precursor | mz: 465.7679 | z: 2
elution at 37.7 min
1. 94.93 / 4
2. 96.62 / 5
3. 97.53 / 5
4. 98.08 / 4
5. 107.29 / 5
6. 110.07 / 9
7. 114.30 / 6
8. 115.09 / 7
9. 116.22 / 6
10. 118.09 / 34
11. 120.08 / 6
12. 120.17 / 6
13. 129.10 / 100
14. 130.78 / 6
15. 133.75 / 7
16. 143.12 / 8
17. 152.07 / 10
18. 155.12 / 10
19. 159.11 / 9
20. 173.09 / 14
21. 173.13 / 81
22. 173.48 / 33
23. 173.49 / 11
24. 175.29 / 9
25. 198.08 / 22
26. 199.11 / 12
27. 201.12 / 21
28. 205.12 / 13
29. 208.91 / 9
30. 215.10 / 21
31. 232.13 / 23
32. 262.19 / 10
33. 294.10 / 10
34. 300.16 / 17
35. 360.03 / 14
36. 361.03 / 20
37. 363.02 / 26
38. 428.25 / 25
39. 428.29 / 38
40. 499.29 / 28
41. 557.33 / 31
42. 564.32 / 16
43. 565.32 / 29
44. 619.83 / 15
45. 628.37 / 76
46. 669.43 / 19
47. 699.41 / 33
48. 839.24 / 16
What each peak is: 118.09 (y1); 173.13 (a2); 201.12 (b2); 215.10 (y2-NH3); 232.13 (y2); 300.16 (int. VEA); 428.25 (int. KVEA); 428.29 (b4); 557.33 (b5); 628.37 (b6); 699.41 (b7)
Call: SLKVEAANV
Confidence in the match: near certain, 99%
Modified residues: none; Elemental formula: C40H71N11O14; Calculated mass: 929.5182 Da; Precursor error: +3.3 ppm; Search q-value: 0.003; Observed mass: 929.521 Da; Residues the ladder does not order: S1-L2, K3-V4

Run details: Organism of origin: Homo sapiens. Conditions of this sample: run type: fraction series; strain: SK-N-MC expressing HLA-A*02:01; material: cells; health: Ewing sarcoma; treatment: untreated; extract: HLA class I peptides (bb7.2 immunoprecipitation); fraction: 3. There was no protease digestion in this experiment. The instrument in this experiment was Orbitrap Fusion.